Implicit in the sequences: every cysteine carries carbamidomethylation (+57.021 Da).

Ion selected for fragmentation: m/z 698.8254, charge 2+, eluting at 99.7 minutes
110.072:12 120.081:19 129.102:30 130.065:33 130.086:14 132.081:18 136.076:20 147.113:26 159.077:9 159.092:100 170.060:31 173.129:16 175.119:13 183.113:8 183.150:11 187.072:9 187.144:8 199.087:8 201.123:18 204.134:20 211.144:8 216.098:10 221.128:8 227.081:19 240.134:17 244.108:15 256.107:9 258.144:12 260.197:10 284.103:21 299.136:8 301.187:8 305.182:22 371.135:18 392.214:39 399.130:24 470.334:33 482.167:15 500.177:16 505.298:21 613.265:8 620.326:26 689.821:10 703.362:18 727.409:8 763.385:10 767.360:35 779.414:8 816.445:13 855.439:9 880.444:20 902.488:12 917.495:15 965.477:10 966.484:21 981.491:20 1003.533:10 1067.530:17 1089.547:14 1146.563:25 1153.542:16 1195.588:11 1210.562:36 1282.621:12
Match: WGGDTLM[Oxidation]DLSTGK [0.99]
Modified residues: oxidation on M7
Molecular formula: C59H93N15O22S
Monoisotopic mass: 1395.6340 Da
Error: +1.6 ppm
Explained intensity: 47%
Cleavages seen: 11 of 12
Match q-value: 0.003
Measured neutral mass: 1395.636 Da
Explained peaks:
m/z 129.102: y1-H2O
m/z 130.086: y1-NH3
m/z 147.113: y1
m/z 159.092: imm. W
m/z 204.134: y2
m/z 244.108: b2
m/z 305.182: y3
m/z 392.214: y4
m/z 505.298: y5
m/z 620.326: y6
m/z 689.821: p-H2O++
m/z 703.362: y7-CH4SO
m/z 767.360: y7
m/z 816.445: y8-CH4SO
m/z 880.444: y8
m/z 917.495: y9-CH4SO
m/z 981.491: y9
m/z 1089.547: y11-CH4SO
m/z 1146.563: y12-CH4SO
m/z 1153.542: y11
m/z 1210.562: y12

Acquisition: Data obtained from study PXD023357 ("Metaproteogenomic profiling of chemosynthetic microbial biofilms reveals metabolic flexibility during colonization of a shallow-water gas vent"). Protein digestion was performed with trypsin.